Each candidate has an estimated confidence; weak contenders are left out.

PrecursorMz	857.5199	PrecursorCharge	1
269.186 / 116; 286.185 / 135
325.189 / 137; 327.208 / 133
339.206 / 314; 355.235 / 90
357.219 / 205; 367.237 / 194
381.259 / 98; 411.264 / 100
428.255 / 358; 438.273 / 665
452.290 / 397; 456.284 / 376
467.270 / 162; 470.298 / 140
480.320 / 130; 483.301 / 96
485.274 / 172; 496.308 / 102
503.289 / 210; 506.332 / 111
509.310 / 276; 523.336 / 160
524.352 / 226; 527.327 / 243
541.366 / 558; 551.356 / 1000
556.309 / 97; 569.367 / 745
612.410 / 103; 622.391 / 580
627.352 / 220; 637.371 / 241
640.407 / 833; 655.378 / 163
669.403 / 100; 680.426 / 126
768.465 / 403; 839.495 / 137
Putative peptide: VLAATLAQA 0.90; LAIGTLAQA 0.05
More than one sequence is compatible with the scan.
Molecular formula: C38H68N10O12; Calculated monoisotopic mass: 856.5018 Da; Precursor error: +12.6 ppm; Bond coverage: 5 of 8; Protein's organism: Homo sapiens
Peaks accounted for, assuming the first:
269.186 / 116 none; 286.185 / 135 none
325.189 / 137 none; 327.208 / 133 none
339.206 / 314 none; 355.235 / 90 b4
357.219 / 205 internal LAAT; 367.237 / 194 none
381.259 / 98 none; 411.264 / 100 none
428.255 / 358 none; 438.273 / 665 b5-H2O
452.290 / 397 none; 456.284 / 376 b5
467.270 / 162 none; 470.298 / 140 none
480.320 / 130 none; 483.301 / 96 none
485.274 / 172 y5-H2O; 496.308 / 102 none
503.289 / 210 y5; 506.332 / 111 none
509.310 / 276 none; 523.336 / 160 none
524.352 / 226 none; 527.327 / 243 none
541.366 / 558 a6; 551.356 / 1000 b6-H2O
556.309 / 97 y6-H2O; 569.367 / 745 b6
612.410 / 103 a7; 622.391 / 580 b7-H2O
627.352 / 220 y7-H2O; 637.371 / 241 none
640.407 / 833 b7; 655.378 / 163 none
669.403 / 100 none; 680.426 / 126 none
768.465 / 403 b8; 839.495 / 137 prec-H2O

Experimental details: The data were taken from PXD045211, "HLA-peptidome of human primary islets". In terms of species, the sample is from Homo sapiens. Recorded for this sample: material: pancreatic islets; clinical group: non-diabetic donor; treatment: none (untreated); extract: HLA class I-bound peptides (W6/32 immunoprecipitation). The peptides were analyzed without enzymatic digestion. Instrument: timsTOF SCP.